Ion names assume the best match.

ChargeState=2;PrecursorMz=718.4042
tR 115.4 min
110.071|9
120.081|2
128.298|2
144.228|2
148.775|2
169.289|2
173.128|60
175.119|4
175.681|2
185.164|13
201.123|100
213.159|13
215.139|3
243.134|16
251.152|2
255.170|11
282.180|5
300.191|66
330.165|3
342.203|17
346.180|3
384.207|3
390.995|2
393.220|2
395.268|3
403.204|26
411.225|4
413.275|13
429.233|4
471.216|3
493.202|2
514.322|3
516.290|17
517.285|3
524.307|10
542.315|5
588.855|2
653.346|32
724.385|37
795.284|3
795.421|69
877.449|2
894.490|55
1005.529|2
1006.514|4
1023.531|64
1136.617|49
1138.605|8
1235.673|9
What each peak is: 201.12 b2, 795.42 y8, 300.19 b3, 1023.53 y10, 173.13 a2, 894.49 y9, 1136.62 y11, 724.39 y7, 653.35 y6, 403.20 y4, 516.29 y5, 342.20 internal VLE, 243.13 internal LE, 213.16 internal LV, 413.28 b4, 185.16 internal LV-CO, 524.31 b5-H2O, 110.07 immonium H, 1235.67 y12, 282.18 b3-H2O, 542.32 b5, 1006.51 y10-NH3, 175.12 y1, 395.27 b4-H2O, 514.32 a5, 346.18 y3, 215.14 internal LE-CO, 1005.53 y10-H2O, 251.15 internal HL
Best hit: SLVLEVAAHLGGNR [0.99]
Mods: none | Calculated mass: 1434.7943 Da | Precursor error: -0.3 ppm | Backbone bonds with an ion: 11 of 13

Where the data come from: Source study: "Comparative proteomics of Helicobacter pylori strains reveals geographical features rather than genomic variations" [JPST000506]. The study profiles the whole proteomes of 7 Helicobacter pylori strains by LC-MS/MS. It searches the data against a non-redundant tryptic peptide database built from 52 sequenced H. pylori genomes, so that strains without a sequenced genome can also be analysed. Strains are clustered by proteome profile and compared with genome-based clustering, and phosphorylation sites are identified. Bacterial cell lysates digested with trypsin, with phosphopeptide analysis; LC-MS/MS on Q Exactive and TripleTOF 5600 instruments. Sample details: organism: Helicobacter pylori. Cleavage enzyme: trypsin.